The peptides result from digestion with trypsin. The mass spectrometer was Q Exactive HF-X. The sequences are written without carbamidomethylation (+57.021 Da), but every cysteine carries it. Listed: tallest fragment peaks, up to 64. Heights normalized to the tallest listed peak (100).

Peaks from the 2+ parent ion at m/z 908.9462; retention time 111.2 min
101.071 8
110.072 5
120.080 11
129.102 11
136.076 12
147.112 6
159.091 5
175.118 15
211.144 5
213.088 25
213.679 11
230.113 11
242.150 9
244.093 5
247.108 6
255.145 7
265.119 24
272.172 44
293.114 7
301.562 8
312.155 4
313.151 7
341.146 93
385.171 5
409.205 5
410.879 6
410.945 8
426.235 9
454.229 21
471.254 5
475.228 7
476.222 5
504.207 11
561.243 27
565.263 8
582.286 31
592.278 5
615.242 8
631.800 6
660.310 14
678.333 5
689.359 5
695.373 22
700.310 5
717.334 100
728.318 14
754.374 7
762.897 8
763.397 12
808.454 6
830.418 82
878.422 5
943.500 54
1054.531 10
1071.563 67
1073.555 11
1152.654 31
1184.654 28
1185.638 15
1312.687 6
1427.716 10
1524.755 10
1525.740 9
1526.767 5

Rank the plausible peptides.
#1 EYPDQLQIIGVCEPR | confident

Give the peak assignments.
101.071 imm Q | 136.076 imm Y | 175.118 y1 | 213.088 internal-PD | 242.150 internal-QL | 244.093 internal-DQ | 255.145 y2-NH3 | 265.119 a2 | 272.172 y2 | 293.114 b2 | 341.146 internal-PDQ | 454.229 internal-PDQL | 504.207 internal-YPDQ | 561.243 y4 | 582.286 internal-PDQLQ | 615.242 b5-H2O | 660.310 y5 | 695.373 internal-PDQLQI | 700.310 y6-NH3 | 717.334 y6 | 728.318 b6-H2O | 754.374 y13-NH3²⁺ | 762.897 y13²⁺ | 763.397 y13²⁺ 13C | 830.418 y7 | 943.500 y8 | 1054.531 y9-NH3 | 1071.563 y9 | 1184.654 y10 | 1312.687 y11 | 1427.716 y12 | 1524.755 y13

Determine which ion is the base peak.
The identity of the m/z 717.334 peak is y6: the last 6 residues (GVCEPR), charge 1+.